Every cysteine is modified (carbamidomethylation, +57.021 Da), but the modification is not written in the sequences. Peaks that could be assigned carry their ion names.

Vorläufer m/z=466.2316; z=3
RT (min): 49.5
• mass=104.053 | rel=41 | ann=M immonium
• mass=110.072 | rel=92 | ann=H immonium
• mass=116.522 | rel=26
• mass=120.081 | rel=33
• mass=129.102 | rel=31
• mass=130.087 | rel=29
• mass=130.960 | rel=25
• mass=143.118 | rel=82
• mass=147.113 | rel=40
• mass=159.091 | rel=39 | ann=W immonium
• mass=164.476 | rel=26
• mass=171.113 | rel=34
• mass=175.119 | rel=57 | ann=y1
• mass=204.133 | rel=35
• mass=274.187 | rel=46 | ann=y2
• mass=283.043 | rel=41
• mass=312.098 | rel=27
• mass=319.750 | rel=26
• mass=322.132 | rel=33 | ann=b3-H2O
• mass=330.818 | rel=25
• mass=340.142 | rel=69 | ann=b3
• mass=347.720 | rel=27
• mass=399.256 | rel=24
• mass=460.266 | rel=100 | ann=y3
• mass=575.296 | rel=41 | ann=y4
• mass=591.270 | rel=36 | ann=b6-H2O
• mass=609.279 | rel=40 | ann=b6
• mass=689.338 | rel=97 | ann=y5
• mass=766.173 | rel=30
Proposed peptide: MAHPATVNDWVR
Probability: 99%
Competing matches: none close
Elemental formula: C61H93N19O17S
Calculated mass: 1395.6718 Da
Backbone bonds with an ion: 7 of 11
Source protein: trypsin (LOC115566650, A0A671WIX1)
Taxon: Sparus aurata
Observed mass: 1395.673 Da
Residues the ladder does not order: M1-H3, P4-T6

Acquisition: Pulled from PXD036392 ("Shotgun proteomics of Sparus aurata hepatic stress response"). The sample was sourced from Sparus aurata. The sample: material: liver; trial: overcrowding; time: 54 days. Digestion: trypsin. Data were collected on Q Exactive.